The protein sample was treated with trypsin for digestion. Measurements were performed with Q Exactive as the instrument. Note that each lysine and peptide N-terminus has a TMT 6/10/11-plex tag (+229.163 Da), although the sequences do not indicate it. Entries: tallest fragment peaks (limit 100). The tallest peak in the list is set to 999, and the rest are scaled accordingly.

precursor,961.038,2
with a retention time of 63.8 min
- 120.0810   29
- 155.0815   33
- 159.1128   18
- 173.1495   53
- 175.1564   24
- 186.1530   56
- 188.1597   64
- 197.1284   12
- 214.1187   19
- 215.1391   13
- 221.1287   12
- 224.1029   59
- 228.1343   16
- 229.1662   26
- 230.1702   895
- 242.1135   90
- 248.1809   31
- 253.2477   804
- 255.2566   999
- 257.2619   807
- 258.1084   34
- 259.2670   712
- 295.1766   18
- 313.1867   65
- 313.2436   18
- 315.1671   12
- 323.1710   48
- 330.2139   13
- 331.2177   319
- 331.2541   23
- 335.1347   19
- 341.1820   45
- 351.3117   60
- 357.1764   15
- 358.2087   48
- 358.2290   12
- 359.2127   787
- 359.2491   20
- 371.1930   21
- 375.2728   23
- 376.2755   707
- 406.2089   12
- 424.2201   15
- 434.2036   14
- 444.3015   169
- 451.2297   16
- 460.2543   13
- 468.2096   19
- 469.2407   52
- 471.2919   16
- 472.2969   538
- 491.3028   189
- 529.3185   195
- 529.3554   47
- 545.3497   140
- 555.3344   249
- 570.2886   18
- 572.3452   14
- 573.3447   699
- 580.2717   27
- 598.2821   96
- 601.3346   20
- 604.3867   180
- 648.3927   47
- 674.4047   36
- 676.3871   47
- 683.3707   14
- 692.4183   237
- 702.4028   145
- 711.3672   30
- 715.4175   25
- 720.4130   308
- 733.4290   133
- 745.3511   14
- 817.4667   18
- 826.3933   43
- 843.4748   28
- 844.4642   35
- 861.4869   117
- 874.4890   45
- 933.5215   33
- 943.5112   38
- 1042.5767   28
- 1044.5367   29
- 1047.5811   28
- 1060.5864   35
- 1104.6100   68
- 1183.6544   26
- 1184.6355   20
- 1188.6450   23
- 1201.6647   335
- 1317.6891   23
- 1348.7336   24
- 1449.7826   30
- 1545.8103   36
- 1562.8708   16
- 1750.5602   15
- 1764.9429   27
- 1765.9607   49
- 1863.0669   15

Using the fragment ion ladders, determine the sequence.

The precursor, m/z 961.038 with charge state 2+, has neutral mass 1920.061 Da.

y series, read from the C-terminus, starting from water plus a proton (19.018):
y1 376.2755: +357.2577 = K(+229.16)
y2 491.3028: +115.0273 = D
y3 604.3867: +113.0839 = L/I
y4 733.4290: +129.0423 = E
y5 861.4869: +128.0579 = Q
y? 1047.5811: +186.0942 = tentatively W, or S + V, order unknown
y? 1104.6100: +57.0289 = G
y? 1201.6647: +97.0547 = P
y? 1348.7336: +147.0689 = F
y? 1449.7826: +101.0490 = T
y? 1562.8708: +113.0882 = L/I
Gap from the last y ion to MH+: 358.20 = E with the terminal +229.16

b ladder (N-terminus first), start = proton (1.007):
b1 359.2127: +358.2054 = E with the terminal +229.16
b2 472.2969: +113.0842 = L/I
b3 573.3447: +101.0478 = T
b4 720.4130: +147.0683 = F
b5 817.4667: +97.0537 = P
b6 874.4890: +57.0223 = G
b? 1060.5864: +186.0974 = tentatively W, or S + V, order unknown
b? 1188.6450: +128.0586 = Q
b? 1317.6891: +129.0441 = E
b? 1545.8103: +228.1212 = tentatively D + L/I, or E + V, order unknown
Whole peptide (MH+, less water) minus the last b ion: 357.25 = K(+229.16)

These singly charged ions give only part of the sequence: ELTFPG[186.0974 Da]QELDK. Any L could be I.

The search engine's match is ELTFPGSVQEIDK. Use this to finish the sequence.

SV weighs 186.100, for the gap of 186.0974.
Total: 1920.061 Da calculated, 1920.061 Da from the precursor.

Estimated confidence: 99%
Fragment annotation:
376.2755 y1+ +K
491.3028 y2+ +D
604.3867 y3+ +I
733.4290 y4+ +E
861.4869 y5+ +Q
1047.5811 y7+ +SV
1104.6100 y8+ +G
1201.6647 y9+ +P
601.3346 y9++
1348.7336 y10+ +F
1449.7826 y11+ +T
1562.8708 y12+ +L
359.2127 b1+ +E
472.2969 b2+ +L
573.3447 b3+ +T
720.4130 b4+ +F
817.4667 b5+ +P
874.4890 b6+ +G
1060.5864 b8+ +SV
1188.6450 b9+ +Q
1317.6891 b10+ +E
1545.8103 b12+ +ID
359.2491 y1-NH3+
715.4175 y4-H2O+
843.4748 y5-H2O+
844.4642 y5-NH3+
1183.6544 y9-H2O+
1184.6355 y9-NH3+
555.3344 b3-H2O+
702.4028 b4-H2O+
943.5112 b7-H2O+
1042.5767 b8-H2O+
331.2177 a1+
444.3015 a2+
545.3497 a3+
692.4183 a4+
155.0815 int(PG)
197.1284 int(LT-H2O)
215.1391 int(LT)
224.1029 int(PGS-H2O)
228.1343 int(VQ)
242.1135 int(PGS)
258.1084 int(QE)
315.1671 int(SVQ)
341.1820 int(PGSV)
357.1764 int(VQE)
371.1930 int(QEI)
469.2407 int(PGSVQ)
598.2821 int(PGSVQE)
120.0810 immonium F
230.1702 tag ion